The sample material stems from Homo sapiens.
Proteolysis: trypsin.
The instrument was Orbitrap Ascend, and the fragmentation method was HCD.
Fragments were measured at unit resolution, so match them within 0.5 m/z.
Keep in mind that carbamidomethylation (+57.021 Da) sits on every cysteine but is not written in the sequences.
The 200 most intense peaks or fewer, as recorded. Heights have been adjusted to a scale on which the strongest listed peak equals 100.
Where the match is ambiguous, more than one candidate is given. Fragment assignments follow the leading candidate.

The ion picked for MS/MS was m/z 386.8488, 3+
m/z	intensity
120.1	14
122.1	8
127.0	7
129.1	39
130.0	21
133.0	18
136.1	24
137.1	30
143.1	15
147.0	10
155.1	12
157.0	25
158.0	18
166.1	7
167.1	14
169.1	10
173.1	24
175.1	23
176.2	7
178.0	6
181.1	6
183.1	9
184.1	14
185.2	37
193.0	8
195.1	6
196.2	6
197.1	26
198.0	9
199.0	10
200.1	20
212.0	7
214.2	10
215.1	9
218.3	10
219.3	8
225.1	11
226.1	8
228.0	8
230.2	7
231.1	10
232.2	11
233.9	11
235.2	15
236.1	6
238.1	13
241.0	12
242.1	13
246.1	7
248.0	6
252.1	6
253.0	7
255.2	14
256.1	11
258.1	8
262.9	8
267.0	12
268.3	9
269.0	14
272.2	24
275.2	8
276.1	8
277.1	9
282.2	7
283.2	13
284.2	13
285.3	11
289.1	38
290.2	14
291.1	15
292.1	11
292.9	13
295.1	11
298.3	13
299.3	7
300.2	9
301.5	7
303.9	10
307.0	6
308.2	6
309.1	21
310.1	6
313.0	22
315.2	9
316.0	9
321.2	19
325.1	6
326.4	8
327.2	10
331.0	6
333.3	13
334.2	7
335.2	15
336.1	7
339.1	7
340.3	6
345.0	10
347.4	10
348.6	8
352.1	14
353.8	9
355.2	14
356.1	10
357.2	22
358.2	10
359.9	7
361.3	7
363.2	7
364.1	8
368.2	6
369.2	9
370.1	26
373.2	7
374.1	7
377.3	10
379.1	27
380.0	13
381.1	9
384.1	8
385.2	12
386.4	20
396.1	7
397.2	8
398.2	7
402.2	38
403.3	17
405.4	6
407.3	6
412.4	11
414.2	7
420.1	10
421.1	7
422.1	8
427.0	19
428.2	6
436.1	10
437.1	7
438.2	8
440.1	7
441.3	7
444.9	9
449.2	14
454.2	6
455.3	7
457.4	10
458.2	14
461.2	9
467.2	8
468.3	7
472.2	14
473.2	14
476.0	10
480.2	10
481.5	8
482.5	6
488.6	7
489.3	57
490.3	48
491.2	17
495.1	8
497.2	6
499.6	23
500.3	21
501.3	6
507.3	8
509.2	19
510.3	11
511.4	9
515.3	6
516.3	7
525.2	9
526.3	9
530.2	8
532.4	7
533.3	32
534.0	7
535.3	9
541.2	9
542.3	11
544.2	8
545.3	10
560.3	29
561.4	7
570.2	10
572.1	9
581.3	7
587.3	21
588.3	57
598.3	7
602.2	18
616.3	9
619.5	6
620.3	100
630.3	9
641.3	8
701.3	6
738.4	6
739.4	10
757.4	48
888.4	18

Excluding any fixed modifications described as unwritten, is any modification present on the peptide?
Yes, the following: a heavy SILAC label on R10.

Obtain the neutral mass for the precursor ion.
1157.525 Da = 3 × (m/z − 1.00728).

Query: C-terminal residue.
R, arginine.

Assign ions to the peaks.
185.2 -> y1+, 533.3 -> y4+, 620.3 -> y5+, 757.4 -> y6+, 888.4 -> y7+, 444.9 -> y7++, 143.1 -> b2+, 402.2 -> b4+, 136.1 -> imm(Y)

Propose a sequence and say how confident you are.
1) AAQMHSGYQR(+10), probability 0.99

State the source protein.
RNA-binding protein 14 (RBM14, Q96PK6), residues 658 to 667.

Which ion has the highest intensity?
The identity of the m/z 620.3 peak is y5+: the last 5 residues (SGYQR), charge 1+.

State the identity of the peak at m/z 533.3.
m/z 533.3 is assigned as y4+, that is, the last 4 residues (GYQR), charge 1+.

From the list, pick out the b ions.
b2 and b4.